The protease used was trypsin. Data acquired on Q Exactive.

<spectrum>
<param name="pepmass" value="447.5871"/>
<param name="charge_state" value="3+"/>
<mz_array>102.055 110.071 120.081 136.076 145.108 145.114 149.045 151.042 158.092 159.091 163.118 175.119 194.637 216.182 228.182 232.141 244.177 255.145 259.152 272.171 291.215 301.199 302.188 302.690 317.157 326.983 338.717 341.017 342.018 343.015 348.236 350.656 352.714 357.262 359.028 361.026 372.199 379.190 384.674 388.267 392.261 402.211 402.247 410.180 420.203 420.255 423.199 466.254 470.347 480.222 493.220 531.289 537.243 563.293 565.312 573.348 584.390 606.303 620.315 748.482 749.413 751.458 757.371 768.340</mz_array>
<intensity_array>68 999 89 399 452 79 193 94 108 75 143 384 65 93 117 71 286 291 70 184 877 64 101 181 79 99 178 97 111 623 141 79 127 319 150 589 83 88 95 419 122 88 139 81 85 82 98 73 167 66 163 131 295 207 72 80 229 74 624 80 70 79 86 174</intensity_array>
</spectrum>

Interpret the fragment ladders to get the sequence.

The precursor sits at m/z 447.5871 with charge 3+, so the neutral mass is 1339.739 Da.

y ladder from the C-terminus, baseline water + proton = 19.018:
y1 175.119: +156.101 = R
y2 272.171: +97.052 = P
y4 563.293: +291.122 = a mass that would fit Q + Y
y5 620.315: +57.022 = G
y6 757.371: +137.056 = H
The last y ion falls 583.38 short of MH+, which corresponds to an unresolved gap

b series, N-terminal residue first, counted from a proton (1.007):
b1 244.177: +243.170 = V with the terminal +144.10
b2 357.262: +113.085 = L/I
b3 470.347: +113.085 = L/I
b4 584.390: +114.043 = N

Together the steps give [iTRAQ4plex]-VLLNHG{291.122}PR, with each open stretch written as its mass. L stands for leucine or isoleucine, which have the same mass.

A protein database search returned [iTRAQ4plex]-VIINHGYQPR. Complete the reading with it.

Gap 291.122 -> YQ (291.122)
Calculated mass 1339.748 Da; observed 1339.739 Da.

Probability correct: 0.90
Peaks accounted for: 175.12 (y1); 272.17 (y2); 563.29 (y4); 620.32 (y5); 757.37 (y6); 379.19 (y6(2+)); 244.18 (b1); 357.26 (b2); 470.35 (b3); 584.39 (b4); 158.09 (y1-NH3); 255.15 (y2-NH3); 352.71 (b5-NH3(2+)); 216.18 (a1); 110.07 (immonium H); 136.08 (immonium Y); 145.11 (whole tag)